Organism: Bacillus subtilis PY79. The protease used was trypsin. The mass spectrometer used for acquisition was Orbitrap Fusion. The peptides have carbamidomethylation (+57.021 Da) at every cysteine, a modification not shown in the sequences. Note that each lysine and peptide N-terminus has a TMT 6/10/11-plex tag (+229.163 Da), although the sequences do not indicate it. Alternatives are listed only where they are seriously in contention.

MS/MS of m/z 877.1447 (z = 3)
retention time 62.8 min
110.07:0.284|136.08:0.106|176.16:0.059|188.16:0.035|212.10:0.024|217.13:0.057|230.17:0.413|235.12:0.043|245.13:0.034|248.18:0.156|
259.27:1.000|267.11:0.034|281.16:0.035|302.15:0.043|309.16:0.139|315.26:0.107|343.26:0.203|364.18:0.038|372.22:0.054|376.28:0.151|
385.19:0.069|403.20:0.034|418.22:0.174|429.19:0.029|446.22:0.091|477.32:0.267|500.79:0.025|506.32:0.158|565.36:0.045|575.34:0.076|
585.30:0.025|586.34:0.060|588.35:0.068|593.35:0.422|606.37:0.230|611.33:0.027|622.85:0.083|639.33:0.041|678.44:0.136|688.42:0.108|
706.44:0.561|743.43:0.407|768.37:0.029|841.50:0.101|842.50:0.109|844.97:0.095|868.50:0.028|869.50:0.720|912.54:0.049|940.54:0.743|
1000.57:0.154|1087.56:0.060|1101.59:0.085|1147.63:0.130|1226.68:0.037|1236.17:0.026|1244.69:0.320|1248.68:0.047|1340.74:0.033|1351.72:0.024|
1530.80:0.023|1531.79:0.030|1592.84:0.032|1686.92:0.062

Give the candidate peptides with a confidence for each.
LYSIYAPPNHPFGTVHETK
Confidence in the match: confident, 99%

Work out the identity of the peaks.
b6 (940.54), b5 (869.50), b4 (706.44), b3 (593.35), intact tag (230.17), y4 (743.43), y9 (1244.69), immonium H (110.07), y2 (477.32), y3 (606.37), b1 (343.26), b2 (506.32), y7 (1000.57), y1 (376.28), internal PPN (309.16), a4 (678.44), y8 (1147.63), y5 (842.50), b4-18 (688.42), a1 (315.26), immonium Y (136.08), a5 (841.50), internal PPNH (446.22), y9(2+) (622.85), b3-18 (575.34), y3-18 (588.35), internal PF-28 (217.13), y4(2+) (372.22), a6 (912.54), b9 (1248.68), a3 (565.36), internal HP (235.12), internal PFG (302.15), internal PFGTVH (639.33), y9-18 (1226.68), internal PFGT (403.20), internal PF (245.13), internal HE (267.11), y12 (1592.84), y7(2+) (500.79), internal PN (212.10)

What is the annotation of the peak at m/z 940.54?
m/z 940.54 is assigned as b6, that is, the first 6 residues (LYSIYA), charge 1+.